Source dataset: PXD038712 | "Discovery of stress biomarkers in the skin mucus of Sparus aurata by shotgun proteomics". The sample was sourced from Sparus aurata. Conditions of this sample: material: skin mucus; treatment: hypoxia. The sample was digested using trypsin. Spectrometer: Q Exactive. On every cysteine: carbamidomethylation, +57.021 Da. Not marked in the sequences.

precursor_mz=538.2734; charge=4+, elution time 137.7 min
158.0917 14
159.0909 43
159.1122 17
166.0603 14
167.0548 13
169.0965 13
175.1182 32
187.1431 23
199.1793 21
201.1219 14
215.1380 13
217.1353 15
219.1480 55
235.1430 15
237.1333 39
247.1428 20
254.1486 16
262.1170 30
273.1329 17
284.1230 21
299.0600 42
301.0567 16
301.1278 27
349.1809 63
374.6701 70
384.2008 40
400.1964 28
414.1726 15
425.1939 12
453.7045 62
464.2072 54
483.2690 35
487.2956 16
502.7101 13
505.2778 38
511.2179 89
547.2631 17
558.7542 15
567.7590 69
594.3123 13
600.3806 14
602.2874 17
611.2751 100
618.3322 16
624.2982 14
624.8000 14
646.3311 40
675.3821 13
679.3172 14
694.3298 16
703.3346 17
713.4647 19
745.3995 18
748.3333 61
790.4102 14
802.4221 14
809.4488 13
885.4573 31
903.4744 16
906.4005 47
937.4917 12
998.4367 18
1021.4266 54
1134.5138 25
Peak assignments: y1 +R (175.1182) | y3 +SS (349.1809) | y4 +D (464.2072) | y5 +F (611.2751) | y6 +H (748.3333) | y6(2+) (374.6701) | y7(2+) +T (425.1939) | y8 +G (906.4005) | y8(2+) (453.7045) | y9 +D (1021.4266) | y9(2+) (511.2179) | y10 +L (1134.5138) | y10(2+) (567.7590) | y11(2+) +L (624.2982) | y13(2+) +GT (703.3346) | y16(3+) +HYV (602.2874) | b2 +VF (247.1428) | b4 +VH (483.2690) | b5 +Y (646.3311) | b6 +V (745.3995) | b7 +G (802.4221) | b8 +T (903.4744) | y1-NH3 (158.0917) | y10-H2O(2+) (558.7542) | y13-H2O(2+) (694.3298) | b8-H2O (885.4573) | a2 (219.1480) | a5 (618.3322) | int. TL-CO (187.1431) | int. TL (215.1380) | int. VH (237.1333) | int. HY-CO (273.1329) | int. HY (301.1278) | int. FVH (384.2008) | int. VHY (400.1964) | int. FVHY (547.2631) | y11(2+) M+1 (624.8000)
Assignment: VFVHYVGTLLDGTHFDSSR
Reliability: confident, 99%
Chemical formula: C98H144N26O29 | Monoisotopic mass: 2149.0593 Da | Intensity explained: 72% | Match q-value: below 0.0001 | Stretches of unproven order: V1-F2